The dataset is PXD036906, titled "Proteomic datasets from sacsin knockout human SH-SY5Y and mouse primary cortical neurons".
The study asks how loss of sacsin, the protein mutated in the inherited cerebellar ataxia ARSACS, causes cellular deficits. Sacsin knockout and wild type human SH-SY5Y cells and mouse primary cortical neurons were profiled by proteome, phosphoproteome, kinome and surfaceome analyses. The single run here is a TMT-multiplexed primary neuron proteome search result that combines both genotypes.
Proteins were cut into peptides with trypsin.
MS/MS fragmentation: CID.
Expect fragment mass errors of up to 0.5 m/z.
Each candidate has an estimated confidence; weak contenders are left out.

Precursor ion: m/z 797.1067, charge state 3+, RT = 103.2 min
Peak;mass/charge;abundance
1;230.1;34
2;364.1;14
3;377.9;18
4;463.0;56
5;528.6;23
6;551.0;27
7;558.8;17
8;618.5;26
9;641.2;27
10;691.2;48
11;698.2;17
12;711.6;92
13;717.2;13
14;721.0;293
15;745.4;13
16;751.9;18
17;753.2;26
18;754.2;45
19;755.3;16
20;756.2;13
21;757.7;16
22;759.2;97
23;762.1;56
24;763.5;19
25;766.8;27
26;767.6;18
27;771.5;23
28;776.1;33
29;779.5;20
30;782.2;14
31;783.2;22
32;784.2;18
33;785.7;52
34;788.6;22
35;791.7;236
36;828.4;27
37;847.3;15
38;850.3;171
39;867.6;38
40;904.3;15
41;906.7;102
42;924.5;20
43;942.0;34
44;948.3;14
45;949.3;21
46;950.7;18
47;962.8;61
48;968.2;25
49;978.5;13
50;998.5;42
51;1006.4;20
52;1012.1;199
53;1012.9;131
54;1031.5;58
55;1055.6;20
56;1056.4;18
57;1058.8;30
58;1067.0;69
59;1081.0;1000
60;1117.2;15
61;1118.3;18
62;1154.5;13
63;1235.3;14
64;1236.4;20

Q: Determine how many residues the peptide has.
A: 19 amino acid residues.

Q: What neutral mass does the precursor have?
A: 2388.298 Da, which is the difference m/z − 1.00728 multiplied by 3.

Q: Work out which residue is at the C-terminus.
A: N, that is, asparagine.

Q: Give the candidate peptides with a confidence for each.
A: [TMT6plex]-VLAQLLGMVC[Carbamidomethyl]EVRPQVHPN
Chance of being right: 99%

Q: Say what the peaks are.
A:
| m/z | ion |
|---|---|
| 1081.0 | b(17) 2+ |
| 721.0 | b(17) 3+ |
| 1012.1 | b(16) 2+ |
| 850.3 | b(13) 2+ or b(6)-NH3 |
| 906.7 | b(7)-H2O |
| 762.1 | y(13) 2+ |
| 691.2 | y(6) |
| 867.6 | b(6) |
| 230.1 | y(2) |
| 641.2 | b(4) |
| 618.5 | y(10) 2+ |
| 924.5 | b(7) |

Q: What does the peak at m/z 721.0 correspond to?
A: The ion observed at m/z 721.0 is b(17) 3+. It represents the first 17 residues (VLAQLLGMVCEVRPQVH), charge 3+.